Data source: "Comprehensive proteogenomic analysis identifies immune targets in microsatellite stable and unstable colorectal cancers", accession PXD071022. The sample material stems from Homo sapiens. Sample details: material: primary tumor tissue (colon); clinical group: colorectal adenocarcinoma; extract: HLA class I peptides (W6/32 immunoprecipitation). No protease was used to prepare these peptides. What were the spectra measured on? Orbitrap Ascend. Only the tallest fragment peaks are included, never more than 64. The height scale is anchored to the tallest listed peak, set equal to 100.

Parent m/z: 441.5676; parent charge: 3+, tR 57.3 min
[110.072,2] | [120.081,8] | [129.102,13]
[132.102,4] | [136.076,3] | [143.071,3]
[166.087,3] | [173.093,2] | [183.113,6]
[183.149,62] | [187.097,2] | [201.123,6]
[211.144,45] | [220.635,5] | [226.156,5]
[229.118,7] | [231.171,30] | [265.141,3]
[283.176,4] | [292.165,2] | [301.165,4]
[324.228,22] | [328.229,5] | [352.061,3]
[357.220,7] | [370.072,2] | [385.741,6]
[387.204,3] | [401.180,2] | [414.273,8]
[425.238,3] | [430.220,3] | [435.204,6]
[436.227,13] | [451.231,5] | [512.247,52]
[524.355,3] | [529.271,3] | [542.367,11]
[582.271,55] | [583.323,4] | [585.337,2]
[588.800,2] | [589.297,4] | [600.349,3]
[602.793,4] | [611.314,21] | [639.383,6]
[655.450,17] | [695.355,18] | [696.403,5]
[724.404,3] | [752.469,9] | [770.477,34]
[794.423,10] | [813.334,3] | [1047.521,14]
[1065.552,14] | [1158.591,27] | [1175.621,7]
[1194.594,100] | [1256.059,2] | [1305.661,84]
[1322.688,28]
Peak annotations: y1 166.087; y3 451.231; y4 582.271; y5 695.355; y6 794.423; y8 1065.552; y9 1194.594; b4 529.271; b4++ 265.141; y9-H2O++ 588.800; b4-NH3 512.247; b5-NH3 611.314; b6-NH3 724.404; precursor 1322.688; int ERD 401.180; imm F 120.081
Top hit: KERDVIMREF [very high, 99%]
Molecular formula: C57H95N17O17S
Mass error: -0.2 ppm
Intensity explained: 38%
Bond coverage: 7 of 9